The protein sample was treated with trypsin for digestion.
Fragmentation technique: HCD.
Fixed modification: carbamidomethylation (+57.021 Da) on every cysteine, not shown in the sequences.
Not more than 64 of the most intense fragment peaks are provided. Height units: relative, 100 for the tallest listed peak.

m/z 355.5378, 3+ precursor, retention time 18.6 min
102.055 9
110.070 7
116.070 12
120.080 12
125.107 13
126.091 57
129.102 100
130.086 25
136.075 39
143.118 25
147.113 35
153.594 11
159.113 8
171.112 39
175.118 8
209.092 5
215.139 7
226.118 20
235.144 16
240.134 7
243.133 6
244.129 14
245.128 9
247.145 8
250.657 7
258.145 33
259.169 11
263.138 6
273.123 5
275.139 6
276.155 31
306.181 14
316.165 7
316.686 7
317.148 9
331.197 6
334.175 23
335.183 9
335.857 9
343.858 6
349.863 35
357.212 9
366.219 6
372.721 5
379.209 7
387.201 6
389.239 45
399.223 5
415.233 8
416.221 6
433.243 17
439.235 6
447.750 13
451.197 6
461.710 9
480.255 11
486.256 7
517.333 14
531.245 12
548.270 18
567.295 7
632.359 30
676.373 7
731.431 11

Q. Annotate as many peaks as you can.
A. [(147.113, "y1 +K"), (276.155, "y2 +E"), (389.239, "y3 +L"), (517.333, "y4 +K"), (259.169, "y4(2+)"), (632.359, "y5 +D"), (316.686, "y5(2+)"), (731.431, "y6 +V"), (366.219, "y6(2+)"), (447.750, "y7(2+) +Y"), (171.112, "b1 +(ac)-K"), (334.175, "b2 +Y"), (433.243, "b3 +V"), (548.270, "b4 +D"), (129.102, "y1-18"), (130.086, "y1-17"), (258.145, "y2-18"), (250.657, "y4-17(2+)"), (357.212, "y6-18(2+)"), (439.235, "y7-17(2+)"), (316.165, "b2-18"), (317.148, "b2-17"), (415.233, "b3-18"), (416.221, "b3-17"), (531.245, "b4-17"), (143.118, "a1"), (306.181, "a2"), (349.863, "p-17(3+)"), (215.139, "int. LE-28"), (235.144, "int. YV-28"), (243.133, "int. LE"), (244.129, "int. DK"), (263.138, "int. YV"), (486.256, "int. DKLE"), (102.055, "immonium E"), (136.075, "immonium Y")]

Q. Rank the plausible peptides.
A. (ac)-KYVDKLEK (near certain)

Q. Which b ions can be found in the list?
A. b1, b2, b3 and b4.

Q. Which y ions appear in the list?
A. y1, y2, y3, y4, y5, y6 and y7.

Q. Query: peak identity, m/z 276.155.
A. m/z 276.155 is y2: the last 2 residues (EK), charge 1+.

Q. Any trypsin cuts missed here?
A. 2, namely after K1 and K5.